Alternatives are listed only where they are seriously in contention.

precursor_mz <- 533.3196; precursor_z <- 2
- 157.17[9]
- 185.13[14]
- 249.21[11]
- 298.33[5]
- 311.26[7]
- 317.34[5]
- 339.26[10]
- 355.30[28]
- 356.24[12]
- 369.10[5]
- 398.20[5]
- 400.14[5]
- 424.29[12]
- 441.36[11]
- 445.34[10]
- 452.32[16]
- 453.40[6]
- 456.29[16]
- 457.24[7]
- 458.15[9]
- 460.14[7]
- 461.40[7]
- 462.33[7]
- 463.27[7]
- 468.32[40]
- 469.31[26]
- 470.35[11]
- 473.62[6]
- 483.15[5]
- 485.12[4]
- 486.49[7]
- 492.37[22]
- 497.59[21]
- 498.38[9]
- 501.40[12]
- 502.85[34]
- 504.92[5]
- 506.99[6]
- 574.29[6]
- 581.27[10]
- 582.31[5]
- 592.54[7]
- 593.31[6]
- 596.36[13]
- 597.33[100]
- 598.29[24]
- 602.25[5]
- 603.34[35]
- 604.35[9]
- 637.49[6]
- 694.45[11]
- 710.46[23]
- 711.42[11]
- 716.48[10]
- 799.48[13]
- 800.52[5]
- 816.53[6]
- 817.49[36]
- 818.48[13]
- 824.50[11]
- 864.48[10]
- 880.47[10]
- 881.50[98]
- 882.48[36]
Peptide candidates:
#1 AIGNIELGIR(+10.01) (secure, 99%)
Mods: a heavy SILAC label on R10; Elemental formula: C40[13C]6H82N10[15N]4O14; Calculated mass: 1064.6218 Da; Backbone bonds with an ion: 7 of 9; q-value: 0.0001; Species: Homo sapiens; Precursor neutral mass: 1064.625 Da; Order taken from the database: A1-I2, I9-R10
What each peak is: a2 157.17, y1 or b2 185.13, y2 298.33, b4-NH3 339.26, y3 355.30, b4 356.24, y8++ or a5 441.36, b5-NH3 452.32, b5-NH3 M+1 453.40, y4 468.32, b6-NH3 581.27, b6-NH3 M+1 582.31, y5 597.33, b7-NH3 694.45, y6 710.46, y7 824.50, b9-NH3 or y8-NH3 864.48, y8 881.50, y8 M+1 882.48

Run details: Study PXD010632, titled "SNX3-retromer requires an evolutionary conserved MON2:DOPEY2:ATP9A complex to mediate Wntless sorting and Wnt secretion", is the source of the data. Derived from Homo sapiens. Sample conditions: strain: RPE-1; material: cell lysate; extract: GFP nanotrap immunoprecipitation; silac channels: GFP (light), GFP-SNX3 (medium), GFP-SNX12 (heavy). Proteins were cut into peptides with trypsin. Which instrument and fragmentation? LTQ Orbitrap Velos and CID. Fragment tolerance: 0.5 m/z.